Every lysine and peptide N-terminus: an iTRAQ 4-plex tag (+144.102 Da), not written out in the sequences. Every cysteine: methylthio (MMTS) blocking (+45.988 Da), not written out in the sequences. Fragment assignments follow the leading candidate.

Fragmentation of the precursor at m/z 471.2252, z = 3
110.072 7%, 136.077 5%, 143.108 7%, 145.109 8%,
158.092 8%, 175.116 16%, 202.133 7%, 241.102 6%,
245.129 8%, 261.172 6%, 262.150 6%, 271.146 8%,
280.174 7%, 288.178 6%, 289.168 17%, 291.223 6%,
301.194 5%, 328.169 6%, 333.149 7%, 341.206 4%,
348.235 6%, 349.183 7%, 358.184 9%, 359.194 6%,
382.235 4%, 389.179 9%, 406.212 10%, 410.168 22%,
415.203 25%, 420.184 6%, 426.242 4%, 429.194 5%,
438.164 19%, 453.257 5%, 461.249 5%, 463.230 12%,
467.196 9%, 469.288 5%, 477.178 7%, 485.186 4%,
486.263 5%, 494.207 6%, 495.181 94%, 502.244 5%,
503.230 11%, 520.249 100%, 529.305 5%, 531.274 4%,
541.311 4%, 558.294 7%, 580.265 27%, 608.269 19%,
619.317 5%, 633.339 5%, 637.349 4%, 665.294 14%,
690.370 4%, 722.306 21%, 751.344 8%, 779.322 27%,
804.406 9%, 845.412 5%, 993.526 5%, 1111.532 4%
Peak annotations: 145.11 cleaved tag; 158.09 y1-NH3; 175.12 y1; 202.13 b1; 245.13 y2-NH3; 261.17 a2; 262.15 y2; 289.17 b2; 349.18 y3; 389.18 y4-NH3; 406.21 y4; 410.17 a3; 438.16 b3; 463.23 y5; 477.18 b4-H2O; 495.18 b4; 502.24 y6-H2O; 503.23 y6-NH3; 520.25 y6; 608.27 b5; 633.34 y7; 665.29 b6; 690.37 y8; 722.31 b7; 751.34 a8; 779.32 b8; 804.41 y10
Candidate sequences:
1. GSCGIGGGIGGGSSR 99%
Chemical formula: C51[13C]3H94N19[15N]O20S2
Precursor mass error: +5.1 ppm
Bonds covered: 14 of 14
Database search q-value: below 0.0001
Observed mass: 1410.654 Da

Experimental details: The sample was prepared from Acidithiobacillus ferrooxidans ATCC 53993. The study asks how the biomining acidophile Acidithiobacillus ferrooxidans ATCC 53993 copes with high cadmium concentrations. Cells grown without cadmium, cells adapted to 100 mM CdSO4 and cells given a 60 min shock in 75 mM CdSO4 were compared by iTRAQ 4-plex quantitative proteomics. The three labelled samples were pooled into one mix, which was injected three times as technical replicates. The sample: strain: ATCC 53993; material: cells; itraq mix: control (114), adapted to 100 mM CdSO4 (115), 60 min shock in 75 mM CdSO4 (116). The enzyme used for digestion was trypsin. Instrument = TripleTOF 5600.